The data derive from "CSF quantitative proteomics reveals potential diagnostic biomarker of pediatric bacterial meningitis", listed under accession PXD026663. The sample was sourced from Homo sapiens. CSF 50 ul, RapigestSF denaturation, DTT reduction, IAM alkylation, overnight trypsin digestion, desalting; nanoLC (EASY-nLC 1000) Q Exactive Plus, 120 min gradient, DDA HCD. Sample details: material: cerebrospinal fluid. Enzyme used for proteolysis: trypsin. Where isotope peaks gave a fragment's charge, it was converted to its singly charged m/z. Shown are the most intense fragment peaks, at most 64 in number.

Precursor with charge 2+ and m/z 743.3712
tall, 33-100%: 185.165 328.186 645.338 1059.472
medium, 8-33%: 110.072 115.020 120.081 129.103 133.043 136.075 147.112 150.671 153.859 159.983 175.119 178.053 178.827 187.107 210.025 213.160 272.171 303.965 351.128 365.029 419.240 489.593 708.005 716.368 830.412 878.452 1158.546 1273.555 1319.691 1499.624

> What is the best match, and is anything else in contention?
VLDVNDNAPEFPR
Confidence: confident

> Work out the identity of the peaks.
immonium F = 120.081, y1 = 175.119, a2 = 185.165, b2 = 213.160, y2 = 272.171, b3 = 328.186, y3 = 419.240, y5 = 645.338, y6 = 716.368, y7 = 830.412, y9 = 1059.472, y10 = 1158.546